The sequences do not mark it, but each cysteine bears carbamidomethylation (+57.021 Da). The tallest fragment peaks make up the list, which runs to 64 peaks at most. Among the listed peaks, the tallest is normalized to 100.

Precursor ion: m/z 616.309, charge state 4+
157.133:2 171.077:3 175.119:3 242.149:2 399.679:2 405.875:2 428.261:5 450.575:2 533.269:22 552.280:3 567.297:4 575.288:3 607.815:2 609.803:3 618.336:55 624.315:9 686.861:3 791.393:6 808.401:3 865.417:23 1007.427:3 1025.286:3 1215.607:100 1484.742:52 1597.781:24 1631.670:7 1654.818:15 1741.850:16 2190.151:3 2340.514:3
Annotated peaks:
- 175.119: y1
- 1215.607: y12
- 405.875: y12+++
- 1484.742: y15
- 1597.781: y16
- 533.269: y16+++
- 1654.818: y17
- 552.280: y17+++
- 1741.850: y18
- 567.297: b6
- 624.315: b7
- 808.401: b9
- 865.417: b10
- 791.393: b9-NH3
- 171.077: GP[Oxidation] internal
Best match: GARGPQGPSGP[Oxidation]P[Oxidation]GVP[Oxidation]GSP[Oxidation]GSSRP[Oxidation]GLR (confidence 35%)

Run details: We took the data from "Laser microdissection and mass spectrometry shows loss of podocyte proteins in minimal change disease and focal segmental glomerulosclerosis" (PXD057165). Taxonomy: Homo sapiens. Sample conditions: material: kidney glomeruli (laser-microdissected, FFPE biopsy); clinical group: primary focal segmental glomerulosclerosis. The protease used was trypsin. The mass spectrometer used for acquisition was Q Exactive.